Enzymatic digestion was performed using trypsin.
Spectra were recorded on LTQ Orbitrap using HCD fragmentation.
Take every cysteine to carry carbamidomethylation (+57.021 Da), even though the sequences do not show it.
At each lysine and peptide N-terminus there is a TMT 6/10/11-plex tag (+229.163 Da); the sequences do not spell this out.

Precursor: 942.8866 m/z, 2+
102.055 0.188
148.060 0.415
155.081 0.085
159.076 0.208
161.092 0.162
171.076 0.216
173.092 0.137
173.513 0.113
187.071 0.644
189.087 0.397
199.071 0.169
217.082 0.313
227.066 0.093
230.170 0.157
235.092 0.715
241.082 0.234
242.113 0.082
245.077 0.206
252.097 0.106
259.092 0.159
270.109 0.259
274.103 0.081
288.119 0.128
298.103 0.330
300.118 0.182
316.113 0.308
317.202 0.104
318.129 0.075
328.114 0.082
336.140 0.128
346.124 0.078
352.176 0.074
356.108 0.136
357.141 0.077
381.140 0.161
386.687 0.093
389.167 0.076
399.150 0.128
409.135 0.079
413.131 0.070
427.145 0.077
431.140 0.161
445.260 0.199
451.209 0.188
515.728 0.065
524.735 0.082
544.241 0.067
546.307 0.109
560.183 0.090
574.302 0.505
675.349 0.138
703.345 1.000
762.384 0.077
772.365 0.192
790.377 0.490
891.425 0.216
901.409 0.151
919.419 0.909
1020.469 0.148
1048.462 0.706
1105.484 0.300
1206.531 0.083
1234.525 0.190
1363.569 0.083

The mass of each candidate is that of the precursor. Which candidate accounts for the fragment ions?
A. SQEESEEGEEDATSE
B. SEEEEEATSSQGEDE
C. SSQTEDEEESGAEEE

Result: A, SQEESEEGEEDATSE. Matched b and y ions: 13 for A, 2 for B and 3 for C.

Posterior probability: 99%
Identified fragments:
148.060	y1
235.092	y2
336.140	y3
317.202	b1
445.260	b2
574.302	b3
703.345	b4
790.377	b5
919.419	b6
1048.462	b7
1105.484	b8
1234.525	b9
1363.569	b10
217.082	y2-H2O
318.129	y3-H2O
389.167	y4-H2O
772.365	b5-H2O
901.409	b6-H2O
546.307	a3
675.349	a4
762.384	a5
891.425	a6
1020.469	a7
1206.531	a9
155.081	AT-H2O internal
159.076	EG-CO internal
161.092	TS-CO internal
171.076	TS-H2O internal
173.092	AT internal
187.071	EG internal
189.087	TS internal
227.066	ED-H2O internal
241.082	EE-H2O internal
245.077	ED internal
259.092	EE internal
270.109	DAT-H2O internal
288.119	DAT internal
298.103	EEG-H2O internal
316.113	EEG internal
328.114	EES-H2O internal
346.124	EES internal
431.140	GEED internal
102.055	imm. E
230.170	tag ion